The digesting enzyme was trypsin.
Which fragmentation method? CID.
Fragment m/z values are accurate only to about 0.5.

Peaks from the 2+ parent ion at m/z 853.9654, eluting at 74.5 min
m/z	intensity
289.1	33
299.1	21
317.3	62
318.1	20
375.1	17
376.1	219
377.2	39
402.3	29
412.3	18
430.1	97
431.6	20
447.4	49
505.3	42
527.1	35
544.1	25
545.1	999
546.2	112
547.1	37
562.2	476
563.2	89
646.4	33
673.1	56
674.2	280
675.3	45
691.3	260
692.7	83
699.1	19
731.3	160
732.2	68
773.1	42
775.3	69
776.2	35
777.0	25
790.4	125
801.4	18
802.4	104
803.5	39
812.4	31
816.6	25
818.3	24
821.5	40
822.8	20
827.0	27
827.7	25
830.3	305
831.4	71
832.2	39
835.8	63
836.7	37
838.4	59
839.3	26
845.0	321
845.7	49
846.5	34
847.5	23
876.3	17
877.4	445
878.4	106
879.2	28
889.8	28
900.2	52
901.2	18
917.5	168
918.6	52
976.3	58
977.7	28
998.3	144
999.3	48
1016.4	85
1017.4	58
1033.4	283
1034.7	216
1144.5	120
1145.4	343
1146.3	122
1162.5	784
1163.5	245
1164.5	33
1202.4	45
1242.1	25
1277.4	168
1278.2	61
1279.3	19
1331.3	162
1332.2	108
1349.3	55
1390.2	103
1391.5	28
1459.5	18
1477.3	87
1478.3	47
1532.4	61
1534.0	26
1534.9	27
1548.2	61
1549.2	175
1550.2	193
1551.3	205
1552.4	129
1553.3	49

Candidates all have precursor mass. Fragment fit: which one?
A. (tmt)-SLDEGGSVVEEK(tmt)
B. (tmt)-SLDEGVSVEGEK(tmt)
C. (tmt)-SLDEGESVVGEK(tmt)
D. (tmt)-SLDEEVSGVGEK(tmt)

Answer: B
Totals of matched b and y ions: 15 for A, 22 for B, 17 for C and 15 for D.

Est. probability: 99%
What each peak is:
376.1: y1
505.3: y2
562.2: y3
691.3: y4
790.4: y5
877.4: y6
1033.4: y8
1162.5: y9
1277.4: y10
430.1: b2
545.1: b3
674.2: b4
731.3: b5
830.3: b6
917.5: b7
1016.4: b8
1145.4: b9
1202.4: b10
544.1: y3-H2O
1144.5: y9-H2O
527.1: b3-H2O
812.4: b6-H2O
289.1: a1
402.3: a2
802.4: a6
845.0: p-H2O²⁺
377.2: y1 isotope
546.2: b3 isotope
563.2: y3 isotope
675.3: b4 isotope
732.2: b5 isotope
831.4: b6 isotope
878.4: y6 isotope
918.6: b7 isotope
1017.4: b8 isotope
1146.3: b9 isotope
1163.5: y9 isotope
1278.2: y10 isotope